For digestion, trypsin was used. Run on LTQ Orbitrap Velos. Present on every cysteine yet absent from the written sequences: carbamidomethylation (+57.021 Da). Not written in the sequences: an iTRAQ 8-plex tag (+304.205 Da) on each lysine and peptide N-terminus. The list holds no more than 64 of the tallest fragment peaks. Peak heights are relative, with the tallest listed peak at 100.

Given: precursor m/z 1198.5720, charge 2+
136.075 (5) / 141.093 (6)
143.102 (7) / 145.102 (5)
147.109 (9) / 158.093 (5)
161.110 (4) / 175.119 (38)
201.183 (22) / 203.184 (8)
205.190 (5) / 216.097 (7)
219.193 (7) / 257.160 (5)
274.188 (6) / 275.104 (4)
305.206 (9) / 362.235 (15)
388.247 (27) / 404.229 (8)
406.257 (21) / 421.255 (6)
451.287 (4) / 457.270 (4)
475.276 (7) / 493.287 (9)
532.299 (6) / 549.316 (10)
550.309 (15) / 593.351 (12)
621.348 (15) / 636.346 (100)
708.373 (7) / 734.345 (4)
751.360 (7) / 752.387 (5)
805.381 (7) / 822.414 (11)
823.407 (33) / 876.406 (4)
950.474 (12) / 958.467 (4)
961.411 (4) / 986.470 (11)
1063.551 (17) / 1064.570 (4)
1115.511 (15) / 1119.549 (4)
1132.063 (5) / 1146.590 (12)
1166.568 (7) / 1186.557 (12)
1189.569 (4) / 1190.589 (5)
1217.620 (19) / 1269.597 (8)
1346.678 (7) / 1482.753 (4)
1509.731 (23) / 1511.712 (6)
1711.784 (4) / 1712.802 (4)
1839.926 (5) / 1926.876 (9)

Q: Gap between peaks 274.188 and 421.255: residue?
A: The peaks are 147.067 apart, matching phenylalanine (F) with residue mass 147.068.

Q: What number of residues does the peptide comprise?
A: Residue count: 19.

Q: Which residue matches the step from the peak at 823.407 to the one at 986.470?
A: It works out to 163.063, which fits tyrosine (Y) (residue mass 163.063).

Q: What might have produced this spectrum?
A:
1. TSGASDYEAM(+15.99)LQADSQFVR (very high)

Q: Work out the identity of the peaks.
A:
- immonium Y, 136.08
- y1-NH3, 158.09
- y1, 175.12
- internal-SQ, 216.10
- y2-NH3, 257.16
- y2, 274.19
- y3-NH3, 404.23
- b1, 406.26
- y3, 421.26
- b2-H2O, 475.28
- b2, 493.29
- b3-H2O, 532.30
- y4, 549.32
- b3, 550.31
- a4, 593.35
- b4, 621.35
- y5, 636.35
- b5, 708.37
- y6-NH3, 734.35
- y6, 751.36
- y7-NH3, 805.38
- y7, 822.41
- b6, 823.41
- y8, 950.47
- b7, 986.47
- y9, 1063.55
- b8, 1115.51
- y10-CH4SO, 1146.59
- prec-CH4SO++, 1166.57
- b9, 1186.56
- prec-H2O++, 1189.57
- y11-CH4SO, 1217.62
- y13-CH4SO, 1509.73
- y15-CH4SO, 1711.78
- y15-CH4SO isotope, 1712.80
- y18-CH4SO, 1926.88

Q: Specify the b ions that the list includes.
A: b1, b2, b3, b4, b5, b6, b7, b8 and b9.

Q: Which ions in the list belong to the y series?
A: y1, y2, y3, y4, y5, y6, y7, y8 and y9.